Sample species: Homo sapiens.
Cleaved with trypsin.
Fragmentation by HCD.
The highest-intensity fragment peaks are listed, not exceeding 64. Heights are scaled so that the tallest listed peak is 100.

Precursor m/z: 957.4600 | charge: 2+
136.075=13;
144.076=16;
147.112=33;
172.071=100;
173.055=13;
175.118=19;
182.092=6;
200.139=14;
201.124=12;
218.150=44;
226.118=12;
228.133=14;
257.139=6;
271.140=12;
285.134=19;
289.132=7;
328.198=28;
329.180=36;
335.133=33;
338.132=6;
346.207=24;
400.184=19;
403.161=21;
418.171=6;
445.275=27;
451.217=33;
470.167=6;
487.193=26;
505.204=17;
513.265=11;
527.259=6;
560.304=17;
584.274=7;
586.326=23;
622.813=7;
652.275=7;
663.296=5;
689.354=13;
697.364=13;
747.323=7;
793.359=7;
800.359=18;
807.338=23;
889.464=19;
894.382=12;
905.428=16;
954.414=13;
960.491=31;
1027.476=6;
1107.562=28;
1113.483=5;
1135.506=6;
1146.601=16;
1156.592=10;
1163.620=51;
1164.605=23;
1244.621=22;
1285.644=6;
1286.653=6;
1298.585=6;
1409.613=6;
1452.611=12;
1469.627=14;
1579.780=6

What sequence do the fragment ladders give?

The precursor is at m/z 957.4600, its charge is 2+, and its neutral mass is 1912.905 Da.

With water plus a proton (19.018) as the starting point, the y ladder from the C-terminus reads:
y1 147.112: +128.094 = K
y2 218.150: +71.038 = A
y3 346.207: +128.057 = Q
y4 445.275: +99.068 = V
y5 560.304: +115.029 = D
y6 689.354: +129.050 = E
y8 889.464: +200.110 = a gap that could be L/I + S, or T + V
y9 960.491: +71.027 = A
y10 1107.562: +147.071 = F
y11 1244.621: +137.059 = H
y? 1579.780: +335.159 = unidentified residues
Interval from the last y ion to the full peptide (MH+): 334.13 = unidentified residues

Take a proton (1.007) as the start and read the b series from the N-terminus:
b? 172.071: +171.064 = a gap that could be G + N
b? 335.133: +163.062 = Y
b? 807.338: +472.205 = unidentified residues
b? 954.414: +147.076 = F
b? 1469.627: +515.213 = unidentified residues

That gives [171.064 Da]Y[335.159 Da]HFA[200.110 Da]EDVQAK; these steps do not settle the rest.

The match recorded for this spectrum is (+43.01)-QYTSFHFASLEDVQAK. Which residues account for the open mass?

(+43.01)-Q weighs 171.064, for the gap of 171.064.
TSF weighs 335.148, for the gap of 335.159.
SL weighs 200.116, for the gap of 200.110.
The whole peptide comes to 1912.896 Da, against 1912.905 measured.

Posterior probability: 99%
Fragment matches:
172.07 → b1
218.15 → y2
329.18 → y3-NH3
147.11 → y1
335.13 → b2
960.49 → y9
328.20 → y3-H2O
1107.56 → y10
445.28 → y4
346.21 → y3
807.34 → b6
1244.62 → y11
889.46 → y8
285.13 → internal FH
560.30 → y5
505.20 → b4-H2O
144.08 → a1
1469.63 → b12
228.13 → internal VQ
200.14 → y2-H2O
954.41 → b7
689.35 → y6
136.08 → imm. Y
201.12 → y2-NH3
1452.61 → b12-NH3
652.28 → b5-H2O
622.81 → y11++
418.17 → b3-H2O
1579.78 → y14
257.14 → internal FH-CO